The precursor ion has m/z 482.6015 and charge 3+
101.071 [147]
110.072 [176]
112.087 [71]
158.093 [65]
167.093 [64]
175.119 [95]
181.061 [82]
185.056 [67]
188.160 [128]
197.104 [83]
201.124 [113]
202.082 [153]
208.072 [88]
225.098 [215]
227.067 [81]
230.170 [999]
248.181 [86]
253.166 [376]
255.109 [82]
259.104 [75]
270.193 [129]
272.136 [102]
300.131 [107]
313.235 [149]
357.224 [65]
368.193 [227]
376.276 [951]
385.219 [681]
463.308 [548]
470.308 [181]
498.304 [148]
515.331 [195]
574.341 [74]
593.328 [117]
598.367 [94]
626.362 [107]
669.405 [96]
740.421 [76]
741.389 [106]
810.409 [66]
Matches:
1. IRDLQDNQSK(tmt) [99%]
Error: -0.7 ppm
Cleavages seen: 7 of 9
Protein: Precursor RNA processing 3, isoform A (Prp3, Q9VW52)
Position in protein: 468-477
Species: Drosophila melanogaster
Matched peaks:
* 101.071 = imm(Q)
* 112.087 = imm(R-NH3)
* 230.170 = whole tag
* 253.166 = b2-NH3+
* 270.193 = b2+
* 272.136 = int. RD
* 357.224 = a3+
* 368.193 = b3-NH3+
* 376.276 = y1+
* 385.219 = b3+
* 463.308 = y2+
* 470.308 = a4+
* 498.304 = b4+
* 574.341 = y3-NH3+
* 598.367 = a5+
* 626.362 = b5+
* 741.389 = b6+

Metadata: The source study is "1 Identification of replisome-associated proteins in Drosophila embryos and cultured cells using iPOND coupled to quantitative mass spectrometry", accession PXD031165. Source organism: Drosophila melanogaster. Experimental condition: material: whole embryos; time: 3-5 h after egg laying (post-MZT); extract: iPOND streptavidin pull-down of EdU-labelled nascent chromatin; multiplexed conditions: EdU pulse and thymidine chase replicates. Protease: trypsin. Precursor fragmentation: HCD.